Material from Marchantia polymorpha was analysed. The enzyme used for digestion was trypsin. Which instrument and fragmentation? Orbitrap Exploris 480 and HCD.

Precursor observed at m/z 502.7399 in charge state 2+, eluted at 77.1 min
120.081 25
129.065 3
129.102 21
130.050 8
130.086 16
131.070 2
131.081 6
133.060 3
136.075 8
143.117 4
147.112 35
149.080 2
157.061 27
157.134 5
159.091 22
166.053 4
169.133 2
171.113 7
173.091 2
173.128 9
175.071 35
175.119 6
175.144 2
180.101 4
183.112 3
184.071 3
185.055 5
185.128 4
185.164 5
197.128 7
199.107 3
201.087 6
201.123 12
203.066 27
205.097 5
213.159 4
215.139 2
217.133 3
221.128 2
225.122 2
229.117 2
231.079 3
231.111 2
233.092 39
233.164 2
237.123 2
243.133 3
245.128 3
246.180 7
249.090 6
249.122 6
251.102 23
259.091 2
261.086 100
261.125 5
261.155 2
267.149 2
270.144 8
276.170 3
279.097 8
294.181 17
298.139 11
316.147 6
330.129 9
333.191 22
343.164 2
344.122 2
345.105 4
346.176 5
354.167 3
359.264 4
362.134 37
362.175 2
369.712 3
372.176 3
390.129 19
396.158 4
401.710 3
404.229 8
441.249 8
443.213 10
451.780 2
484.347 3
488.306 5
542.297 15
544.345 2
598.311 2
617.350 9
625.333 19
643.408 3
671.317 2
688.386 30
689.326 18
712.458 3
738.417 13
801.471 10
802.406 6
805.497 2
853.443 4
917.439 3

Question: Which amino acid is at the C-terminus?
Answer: Lysine, written K.

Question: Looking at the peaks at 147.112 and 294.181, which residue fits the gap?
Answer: The step is 147.069; phenylalanine (F) has residue mass 147.068 and matches it.

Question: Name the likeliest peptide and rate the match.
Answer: SDIM[Oxidation]TFFK (prob. 0.99)

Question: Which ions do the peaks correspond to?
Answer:
120.081 → Imm-F
129.102 → y(1)-H2O
130.086 → y(1)-NH3
147.112 → y(1)
175.071 → a(2)
185.055 → b(2)-H2O
203.066 → b(2)
276.170 → y(2)-H2O
294.181 → y(2)
298.139 → b(3)-H2O
316.147 → b(3)
362.175 → int IM[Oxidation]T
369.712 → y(6)-CH4SO^2+
396.158 → int M[Oxidation]TF
401.710 → y(6)^2+
441.249 → y(3)
542.297 → y(4)
625.333 → y(5)-CH4SO
671.317 → y(5)-H2O
689.326 → y(5)
738.417 → y(6)-CH4SO
802.406 → y(6)
853.443 → y(7)-CH4SO
917.439 → y(7)
Probably co-isolated: DSLAEELVK (2+), giving y(2) 246.180, y(3) 359.264, y(4) 488.306, y(5) 617.350, y(6) 688.386, y(7) 801.471